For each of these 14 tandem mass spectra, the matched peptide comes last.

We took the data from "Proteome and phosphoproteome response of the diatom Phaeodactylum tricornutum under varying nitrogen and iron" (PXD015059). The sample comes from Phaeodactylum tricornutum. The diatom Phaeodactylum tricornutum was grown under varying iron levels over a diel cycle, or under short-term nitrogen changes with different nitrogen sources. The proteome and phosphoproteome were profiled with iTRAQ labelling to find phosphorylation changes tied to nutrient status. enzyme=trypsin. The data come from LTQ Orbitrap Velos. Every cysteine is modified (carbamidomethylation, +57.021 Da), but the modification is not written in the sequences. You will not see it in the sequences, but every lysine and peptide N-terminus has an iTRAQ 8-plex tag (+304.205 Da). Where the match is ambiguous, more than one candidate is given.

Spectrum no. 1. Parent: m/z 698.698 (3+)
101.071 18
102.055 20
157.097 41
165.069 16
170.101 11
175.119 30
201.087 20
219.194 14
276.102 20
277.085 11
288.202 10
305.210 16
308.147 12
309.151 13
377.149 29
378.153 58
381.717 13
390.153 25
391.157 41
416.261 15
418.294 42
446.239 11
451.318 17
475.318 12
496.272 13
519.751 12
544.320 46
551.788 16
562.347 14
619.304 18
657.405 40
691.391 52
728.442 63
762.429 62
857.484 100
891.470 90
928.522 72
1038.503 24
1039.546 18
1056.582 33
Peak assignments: y1 +R (175.119); y2 +I (288.202); y3 +Q (416.261); y4 +Q (544.320); y5 +I (657.405); y6 +A (728.442); y7 +E (857.484); y8 +A (928.522); y9 +Q (1056.582); b1 +L (418.294); b2 +G (475.318); b3 +S (562.347); b4 +E (691.391); b5 +A (762.429); b6 +E (891.470); b7 +M(+15.99) (1038.503); y9-NH3 (1039.546); int EA (201.087); int M(+15.99)Q (276.102); int EM(+15.99) (277.085); immonium Q (101.071); immonium E (102.055); whole tag (305.210)
Best match: LGSEAEM(+15.99)QAEAIQQIR
Reliability: secure, 99%
Monoisotopic mass: 2093.0730 Da | Bonds covered: 15 of 15 | From protein: Uncharacterized protein (PTTT1_LOCUS8501, A0A8J9T027) | Neutral mass: 2093.072 Da | Stretches of unproven order: none

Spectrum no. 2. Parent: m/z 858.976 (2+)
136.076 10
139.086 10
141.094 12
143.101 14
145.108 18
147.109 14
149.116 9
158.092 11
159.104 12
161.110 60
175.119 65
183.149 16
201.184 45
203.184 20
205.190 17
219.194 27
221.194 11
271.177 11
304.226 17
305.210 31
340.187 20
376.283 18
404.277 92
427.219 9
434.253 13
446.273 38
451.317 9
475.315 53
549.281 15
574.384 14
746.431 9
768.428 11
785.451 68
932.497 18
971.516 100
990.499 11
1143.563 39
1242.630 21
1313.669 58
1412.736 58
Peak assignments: y1 +R (175.119); y4 +SAL (446.273); y7 +PIE (785.451); y9 +GE (971.516); y11 +GD (1143.563); y12 +V (1242.630); y13 +A (1313.669); b1 +V (404.277); b2 +A (475.315); b3 +V (574.384); b5 +GD (746.431); b7 +GE (932.497); y1-NH3 (158.092); y2-NH3 (271.177); y7-NH3 (768.428); a1 (376.283); int EPI (340.187); int PIES (427.219); whole tag (305.210)
Best match: VAVGDGEPIESALR
Reliability: secure, 99%
Monoisotopic mass: 1715.9361 Da | Bonds covered: 7 of 13 | From protein: 30S ribosomal protein S21 (PTTT1_LOCUS4086, A0A8J9S2B3) | Neutral mass: 1715.937 Da | Stretches of unproven order: G4-D5, G6-E7, P8-E10, S11-L13

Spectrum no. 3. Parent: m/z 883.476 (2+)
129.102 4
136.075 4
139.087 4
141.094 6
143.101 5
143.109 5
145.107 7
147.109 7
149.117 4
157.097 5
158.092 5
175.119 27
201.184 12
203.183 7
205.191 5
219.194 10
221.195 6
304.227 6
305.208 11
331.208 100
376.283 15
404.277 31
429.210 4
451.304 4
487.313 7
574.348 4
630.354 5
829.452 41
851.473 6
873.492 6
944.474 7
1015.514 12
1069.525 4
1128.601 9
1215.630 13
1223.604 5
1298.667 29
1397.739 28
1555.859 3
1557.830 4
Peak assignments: y1 +R (175.119); y3 +GV (331.208); y6 +AID (630.354); y8 +AQ (829.452); y9 +D (944.474); y10 +A (1015.514); y11 +L (1128.601); y12 +S (1215.630); b1 +V (404.277); y1-NH3 (158.092); y4-NH3 (429.210); y13-CH4SO (1298.667); b3-CH4SO (574.348); b6-CH4SO (873.492); a1 (376.283); prec-CH4SO²⁺ (851.473); int GV-CO (129.102); int GV (157.097)
Best match: VM(+15.99)SLADAQAIDGVR
Reliability: secure, 99%
Monoisotopic mass: 1764.9347 Da | Bonds covered: 9 of 13 | From protein: Alanine--tRNA ligase (PHATRDRAFT_15186, B7G7J0) | Neutral mass: 1764.937 Da | Stretches of unproven order: A7-Q8, A9-D11, G12-V13

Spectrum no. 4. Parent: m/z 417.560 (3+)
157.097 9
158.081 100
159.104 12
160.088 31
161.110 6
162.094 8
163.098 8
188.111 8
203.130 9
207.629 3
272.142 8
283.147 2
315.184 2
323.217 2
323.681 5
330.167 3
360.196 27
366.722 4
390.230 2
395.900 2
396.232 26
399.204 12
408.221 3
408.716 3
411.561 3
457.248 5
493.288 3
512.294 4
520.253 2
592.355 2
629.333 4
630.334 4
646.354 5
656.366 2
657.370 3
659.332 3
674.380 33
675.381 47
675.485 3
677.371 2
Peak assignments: y4 (512.294); y5 +M(+15.99) (659.332); y5²⁺ (330.167); b2 +ST (493.288); b3 +V (592.355); prec-CH4SO³⁺ (396.232); prec-H2O³⁺ (411.561)
Best match: STVM(+15.99)HSLR
Reliability: probable, 85%
Other candidates: something else - outside chance, 15%
Monoisotopic mass: 1249.6756 Da | Bonds covered: 3 of 7 | From protein: AAA+ ATPase domain-containing protein (PTTT1_LOCUS14987, A0A8J9X3B3) | Neutral mass: 1249.658 Da | Stretches of unproven order: S1-T2, H5-R8

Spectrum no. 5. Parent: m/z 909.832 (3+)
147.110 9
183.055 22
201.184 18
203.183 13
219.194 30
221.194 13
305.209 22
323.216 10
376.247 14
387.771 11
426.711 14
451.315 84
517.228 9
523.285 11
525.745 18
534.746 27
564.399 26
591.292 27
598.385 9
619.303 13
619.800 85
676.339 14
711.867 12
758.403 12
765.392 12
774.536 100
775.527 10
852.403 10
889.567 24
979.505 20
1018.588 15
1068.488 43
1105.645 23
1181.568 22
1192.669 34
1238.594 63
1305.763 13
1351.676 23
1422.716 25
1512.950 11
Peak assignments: y1 +K (451.315); y2 +L (564.399); y4 +PL (774.536); y4²⁺ (387.771); y5 +D (889.567); y7 +SE (1105.645); y8 +S (1192.669); y9 +L (1305.763); b1 +A (376.247); b2 +M(+15.99) (523.285); b4 +QN (765.392); b5 +S (852.403); b7 +SE (1068.488); b8 +L (1181.568); b9 +G (1238.594); b10 +L (1351.676); b11 +A (1422.716); whole tag (305.209)
Best match: AM(+15.99)QNSSELGLALSSEDPLLK
Reliability: secure, 99%
Monoisotopic mass: 2726.4622 Da | Bonds covered: 15 of 19 | From protein: Uncharacterized protein (PTTT1_LOCUS24398, A0A8J9TDA9) | Neutral mass: 2726.474 Da | Stretches of unproven order: Q3-N4, S6-E7, S14-E15, P17-L18

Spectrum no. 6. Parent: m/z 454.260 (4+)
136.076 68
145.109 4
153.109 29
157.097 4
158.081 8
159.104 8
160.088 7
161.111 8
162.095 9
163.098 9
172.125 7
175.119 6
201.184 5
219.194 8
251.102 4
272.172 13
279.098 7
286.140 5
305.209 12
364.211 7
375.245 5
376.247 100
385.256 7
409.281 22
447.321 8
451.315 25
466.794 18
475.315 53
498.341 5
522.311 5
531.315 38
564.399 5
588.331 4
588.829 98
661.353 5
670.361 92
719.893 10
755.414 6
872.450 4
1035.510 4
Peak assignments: y1 +R (175.119); y2 +P (272.172); y3 +L (385.256); y4²⁺ +K (409.281); y5²⁺ +D (466.794); y6²⁺ +E (531.315); y7²⁺ +D (588.829); y8²⁺ +Y (670.361); y9²⁺ +V (719.893); b1 +A (376.247); b2 +V (475.315); y6-H2O²⁺ (522.311); y8-H2O²⁺ (661.353); a2 (447.321); int YD-CO (251.102); int YD (279.098); immonium Y (136.076)
Best match: AVYDEDKLPR
Reliability: secure, 99%
Monoisotopic mass: 1813.0195 Da | Bonds covered: 9 of 9 | From protein: NmrA-like domain-containing protein (PTTT1_LOCUS33160, A0A8J9X8W0) | Neutral mass: 1813.011 Da | Stretches of unproven order: none

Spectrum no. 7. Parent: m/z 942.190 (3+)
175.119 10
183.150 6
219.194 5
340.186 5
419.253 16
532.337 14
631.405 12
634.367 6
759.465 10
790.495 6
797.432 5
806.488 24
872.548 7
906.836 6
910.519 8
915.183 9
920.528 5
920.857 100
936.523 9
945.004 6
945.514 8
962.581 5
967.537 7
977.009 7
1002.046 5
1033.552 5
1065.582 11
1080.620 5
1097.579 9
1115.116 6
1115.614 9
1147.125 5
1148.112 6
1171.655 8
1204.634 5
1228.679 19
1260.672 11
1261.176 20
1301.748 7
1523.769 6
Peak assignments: y1 +R (175.119); y18²⁺ (977.009); y19²⁺ +I (1033.552); y20²⁺ +Q (1097.579); y21²⁺ +V (1147.125); b1 +N (419.253); b2 +L (532.337); b3 +V (631.405); b4 +Q (759.465); b5 +I (872.548); y18-CH4SO²⁺ (945.004); y20-CH4SO²⁺ (1065.582); y21-CH4SO²⁺ (1115.116); prec-CH4SO³⁺ (920.857); prec-NH3³⁺ (936.523); y18-CH4SO²⁺ 13C (945.514); y21-CH4SO²⁺ 13C (1115.614)
Best match: NLVQIGIGGWQVPRPAVANM(+15.99)VER
Reliability: probable, 90%
Monoisotopic mass: 2823.5485 Da | Bonds covered: 6 of 22 | From protein: Agmatinase (PHATRDRAFT_40880, B7GCN5) | Neutral mass: 2823.548 Da | Stretches of unproven order: G6-E22

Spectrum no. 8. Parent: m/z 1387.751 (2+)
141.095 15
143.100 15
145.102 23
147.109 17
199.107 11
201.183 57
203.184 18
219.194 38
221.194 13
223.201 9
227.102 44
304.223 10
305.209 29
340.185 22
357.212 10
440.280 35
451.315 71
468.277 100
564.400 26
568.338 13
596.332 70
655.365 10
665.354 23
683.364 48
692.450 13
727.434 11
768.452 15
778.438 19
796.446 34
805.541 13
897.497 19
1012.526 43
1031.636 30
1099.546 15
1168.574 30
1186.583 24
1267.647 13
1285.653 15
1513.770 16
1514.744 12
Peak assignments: y1 +K (451.315); y2 +I (564.400); y3 +Q (692.450); y4 +L (805.541); y6 +PE (1031.636); b1 +Y (468.277); b2 +Q (596.332); b3 +S (683.364); b4 +L (796.446); b5 +T (897.497); b6 +D (1012.526); b7 +S (1099.546); b8 +S (1186.583); b9 +V (1285.653); b11 +LD (1513.770); b3-H2O (665.354); b4-H2O (778.438); b8-H2O (1168.574); b9-H2O (1267.647); a1 (440.280); a2 (568.338); a3 (655.365); a4 (768.452); int EP-CO (199.107); int EP (227.102); int PEL (340.185); whole tag (305.209)
Best match: YQSLTDSSVLDTEPELQIK
Reliability: secure, 99%
Monoisotopic mass: 2773.4847 Da | Bonds covered: 15 of 18 | From protein: Heat shock protein 90 (Q5DK78) | Neutral mass: 2773.487 Da | Stretches of unproven order: L10-D11, T12-E13, P14-E15

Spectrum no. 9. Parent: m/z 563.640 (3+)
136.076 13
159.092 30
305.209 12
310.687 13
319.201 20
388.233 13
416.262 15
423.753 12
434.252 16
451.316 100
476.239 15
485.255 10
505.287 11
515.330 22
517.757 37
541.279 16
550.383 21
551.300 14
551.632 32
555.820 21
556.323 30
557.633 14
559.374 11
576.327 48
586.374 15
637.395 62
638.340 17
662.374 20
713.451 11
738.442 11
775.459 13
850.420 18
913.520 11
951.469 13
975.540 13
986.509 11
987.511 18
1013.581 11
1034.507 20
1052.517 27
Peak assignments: y1 +K (451.316); y2 +W (637.395); y2²⁺ (319.201); y3 +T (738.442); b1 +E (434.252); b3 +FG (638.340); b5 +PD (850.420); b6 +T (951.469); b7 +T (1052.517); y2-NH3²⁺ (310.687); b7-H2O (1034.507); prec-H2O³⁺ (557.633); immonium W (159.092); whole tag (305.209)
Best match: EFGPDTTWK
Reliability: secure, 99%
Monoisotopic mass: 1687.9031 Da | Bonds covered: 6 of 8 | Neutral mass: 1687.898 Da | Stretches of unproven order: F2-G3, P4-D5

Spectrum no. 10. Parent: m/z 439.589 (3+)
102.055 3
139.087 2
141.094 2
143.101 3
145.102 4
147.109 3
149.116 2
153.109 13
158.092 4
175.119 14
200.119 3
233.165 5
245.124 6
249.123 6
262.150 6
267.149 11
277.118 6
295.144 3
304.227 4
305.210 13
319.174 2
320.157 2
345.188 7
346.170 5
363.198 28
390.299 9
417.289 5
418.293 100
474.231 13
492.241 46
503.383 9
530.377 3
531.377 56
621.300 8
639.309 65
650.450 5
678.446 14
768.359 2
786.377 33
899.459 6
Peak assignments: y1 +R (175.119); y2 +S (262.150); y3 +T (363.198); y4 +E (492.241); y5 +F (639.309); y5²⁺ (320.157); y6 +F (786.377); y7 +L (899.459); b1 +L (418.293); b2 +L (531.377); b3 +F (678.446); y1-NH3 (158.092); y2-NH3 (245.124); y3-H2O (345.188); y3-NH3 (346.170); y4-H2O (474.231); y5-H2O (621.300); y6-H2O (768.359); a1 (390.299); a2 (503.383); a3 (650.450); int FE-CO (249.123); int FF-CO (267.149); int FE (277.118); int FF (295.144); immonium E (102.055); whole tag (305.210)
Best match: LLFFETSR
Reliability: secure, 99%
Monoisotopic mass: 1315.7443 Da | Bonds covered: 7 of 7 | From protein: Heat shock protein 90 (PTTT1_LOCUS43166, A0A8J9X8K3) | Neutral mass: 1315.745 Da | Stretches of unproven order: none

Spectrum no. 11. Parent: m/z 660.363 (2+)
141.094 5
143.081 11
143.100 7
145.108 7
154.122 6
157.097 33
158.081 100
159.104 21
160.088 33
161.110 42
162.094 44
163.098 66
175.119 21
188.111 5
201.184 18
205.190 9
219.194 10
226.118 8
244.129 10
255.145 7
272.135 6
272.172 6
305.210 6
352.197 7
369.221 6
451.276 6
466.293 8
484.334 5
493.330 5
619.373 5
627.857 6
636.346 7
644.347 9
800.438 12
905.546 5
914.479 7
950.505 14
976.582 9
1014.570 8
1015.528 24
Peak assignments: y1 +R (175.119); y6 (644.347); y8 +GV (800.438); y9 +N (914.479); y2-NH3 (272.135); b8-NH3 (1014.570); whole tag (305.210)
Best match: TNGVGANLNR
Reliability: probable, 90%
Monoisotopic mass: 1318.7260 Da | Bonds covered: 4 of 9 | From protein: Peptidase M14 domain-containing protein (PHATRDRAFT_49091, B7G9G6) | Neutral mass: 1318.711 Da | Stretches of unproven order: G3-V4, G5-N9

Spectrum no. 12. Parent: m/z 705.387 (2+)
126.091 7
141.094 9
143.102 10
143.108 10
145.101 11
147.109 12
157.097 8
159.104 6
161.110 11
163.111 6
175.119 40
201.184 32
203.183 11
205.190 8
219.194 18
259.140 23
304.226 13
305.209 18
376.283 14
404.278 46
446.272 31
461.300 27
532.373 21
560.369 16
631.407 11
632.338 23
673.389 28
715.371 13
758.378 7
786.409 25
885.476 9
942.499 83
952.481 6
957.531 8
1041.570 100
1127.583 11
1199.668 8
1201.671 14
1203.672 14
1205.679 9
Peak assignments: y1 +R (175.119); y4 +GIT (446.272); y6 +GE (632.338); b1 +V (404.278); b2 +G (461.300); b3 +V (560.369); b4 +A (631.407); y2-NH3 (259.140); y7-CH4SO (715.371); y8-CH4SO (786.409); y9-CH4SO (885.476); y10-CH4SO (942.499); b8-CH4SO (957.531); a1 (376.283); a3 (532.373); prec-CH4SO²⁺ (673.389)
Best match: VGVAM(+15.99)GEGITR
Reliability: secure, 99%
Monoisotopic mass: 1408.7651 Da | Bonds covered: 7 of 10 | From protein: Glycine cleavage system P protein (GDCP, B7G5Z8) | Neutral mass: 1408.759 Da | Stretches of unproven order: G6-E7, G8-T10

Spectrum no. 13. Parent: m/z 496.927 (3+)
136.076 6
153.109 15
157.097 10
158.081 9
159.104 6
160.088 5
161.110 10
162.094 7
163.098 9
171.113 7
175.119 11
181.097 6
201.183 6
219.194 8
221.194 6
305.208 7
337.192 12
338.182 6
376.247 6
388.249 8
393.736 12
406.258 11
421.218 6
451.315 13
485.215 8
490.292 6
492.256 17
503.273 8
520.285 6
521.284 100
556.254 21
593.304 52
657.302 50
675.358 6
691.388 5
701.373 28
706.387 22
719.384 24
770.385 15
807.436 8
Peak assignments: y1 +R (175.119); y2 +Y (338.182); y3 +M(+15.99) (485.215); y4 +A (556.254); y5 +T (657.302); y6 +I (770.385); b1 +T (406.258); b2 +D (521.284); b4 +PT (719.384); y3-CH4SO (421.218); y4-CH4SO (492.256); y5-CH4SO (593.304); y6-CH4SO (706.387); y7-CH4SO (807.436); b2-H2O (503.273); b4-H2O (701.373); a4 (691.388); immonium Y (136.076)
Best match: TDPTITAM(+15.99)YR
Reliability: secure, 99%
Monoisotopic mass: 1487.7597 Da | Bonds covered: 8 of 9 | From protein: Uncharacterized protein (PTTT1_LOCUS23748, A0A8J9S9J5) | Neutral mass: 1487.759 Da | Stretches of unproven order: P3-T4

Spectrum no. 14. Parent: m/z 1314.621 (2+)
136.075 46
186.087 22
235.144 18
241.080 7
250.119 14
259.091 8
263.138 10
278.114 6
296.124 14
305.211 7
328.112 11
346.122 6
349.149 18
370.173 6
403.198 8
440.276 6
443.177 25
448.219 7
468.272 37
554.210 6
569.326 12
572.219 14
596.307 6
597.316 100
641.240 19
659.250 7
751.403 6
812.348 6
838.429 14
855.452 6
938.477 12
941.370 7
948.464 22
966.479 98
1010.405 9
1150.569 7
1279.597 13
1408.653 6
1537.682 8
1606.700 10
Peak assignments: b1 +Y (468.272); b2 +E (597.316); b4 +PG (751.403); b5 +S (838.429); b6 +Q (966.479); b8 +PS (1150.569); b9 +E (1279.597); b10 +E (1408.653); b11 +E (1537.682); y2-H2O (263.138); b6-H2O (948.464); b12-H2O (1606.700); a1 (440.276); a2 (569.326); int AN (186.087); int EE-H2O (241.080); int NY-CO (250.119); int EE (259.091); int NY (278.114); int SEE-H2O (328.112); int SEE (346.122); int ANY (349.149); int PGSQ (370.173); int PSEE (443.177); int YVAN (448.219); int PSEEE (572.219); int PSEEES (659.250); immonium Y (136.075); whole tag (305.211)
Best match: YEPGSQPSEEESLYVANYVY
Reliability: probable, 90%
Monoisotopic mass: 2627.2222 Da | Bonds covered: 9 of 19 | From protein: Fructose-bisphosphate aldolase (PTTT1_LOCUS32961, A0A8J9TRB0) | Neutral mass: 2627.227 Da | Stretches of unproven order: P3-G4, P7-S8, S12-Y20